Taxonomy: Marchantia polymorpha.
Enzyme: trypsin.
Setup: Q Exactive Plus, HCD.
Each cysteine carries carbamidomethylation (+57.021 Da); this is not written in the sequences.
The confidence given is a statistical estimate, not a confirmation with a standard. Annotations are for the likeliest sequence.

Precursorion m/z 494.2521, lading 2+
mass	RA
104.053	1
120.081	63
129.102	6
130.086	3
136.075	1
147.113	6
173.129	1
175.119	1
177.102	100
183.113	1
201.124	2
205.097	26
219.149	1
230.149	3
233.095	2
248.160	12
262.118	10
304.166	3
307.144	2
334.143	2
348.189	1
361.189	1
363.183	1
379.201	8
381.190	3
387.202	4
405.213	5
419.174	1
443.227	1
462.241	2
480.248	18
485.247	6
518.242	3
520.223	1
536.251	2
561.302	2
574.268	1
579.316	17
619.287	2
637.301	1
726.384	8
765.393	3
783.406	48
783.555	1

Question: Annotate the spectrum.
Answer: y1 (147.11), y2 (248.16), y3 (379.20), y4 (480.25), y5 (579.32), y6 (726.38), y7 (783.41), b2 (205.10), b3 (262.12), y1-H2O (129.10), y1-NH3 (130.09), y2-H2O (230.15), y3-H2O (361.19), y4-H2O (462.24), y5-H2O (561.30), y7-H2O (765.39), a2 (177.10), prec-H2O(2+) (485.25), internal VT-CO (173.13), internal VT-H2O (183.11), internal VT (201.12), internal TM (233.10), internal GFV (304.17), internal TMT (334.14), internal FVT (348.19), internal GFVT (405.21), immonium M (104.05), immonium F (120.08)

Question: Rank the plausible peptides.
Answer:
1. GFGFVTMTK	secure, 99%

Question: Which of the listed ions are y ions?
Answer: y1, y2, y3, y4, y5, y6 and y7.

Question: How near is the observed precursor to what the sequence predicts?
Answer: The deviation from the calculated m/z of 494.2520 is +0.1 ppm.